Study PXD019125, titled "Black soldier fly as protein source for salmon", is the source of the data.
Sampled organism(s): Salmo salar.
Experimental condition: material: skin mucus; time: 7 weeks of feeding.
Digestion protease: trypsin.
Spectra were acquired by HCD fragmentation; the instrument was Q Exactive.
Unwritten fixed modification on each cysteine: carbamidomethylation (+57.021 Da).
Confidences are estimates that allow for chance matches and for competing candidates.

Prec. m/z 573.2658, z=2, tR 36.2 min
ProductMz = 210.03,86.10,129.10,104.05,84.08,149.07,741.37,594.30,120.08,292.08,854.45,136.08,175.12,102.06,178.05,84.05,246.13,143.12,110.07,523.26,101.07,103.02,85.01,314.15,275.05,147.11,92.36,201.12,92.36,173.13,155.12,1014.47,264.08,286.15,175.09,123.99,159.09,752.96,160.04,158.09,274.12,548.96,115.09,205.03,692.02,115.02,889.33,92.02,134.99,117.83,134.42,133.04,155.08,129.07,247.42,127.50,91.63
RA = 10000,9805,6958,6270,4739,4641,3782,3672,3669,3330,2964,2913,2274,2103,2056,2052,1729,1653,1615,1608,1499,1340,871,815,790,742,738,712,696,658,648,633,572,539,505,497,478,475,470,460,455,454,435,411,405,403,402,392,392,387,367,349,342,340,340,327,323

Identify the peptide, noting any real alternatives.
MCLFAGYQR
Confidence: 0.99

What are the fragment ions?
y1 at 175.12, y4 at 523.26, y5 at 594.30, y6 at 741.37, y7 at 854.45, y8 at 1014.47, b2 at 292.08, y1-NH3 at 158.09, y2-NH3 at 286.15, a2 at 264.08, AG internal at 129.07, CL-CO internal at 246.13, CL internal at 274.12, imm Q-NH3 at 84.05, imm L/I at 86.10, imm Q at 101.07, imm M at 104.05, imm F at 120.08, imm C(cam) at 133.04, imm Y at 136.08

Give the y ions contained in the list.
y1, y4, y5, y6, y7 and y8.

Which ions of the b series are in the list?
b2.

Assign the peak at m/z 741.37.
m/z 741.37 corresponds to y6, i.e. the last 6 residues (FAGYQR), charge 1+.

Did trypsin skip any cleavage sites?
Count: 0.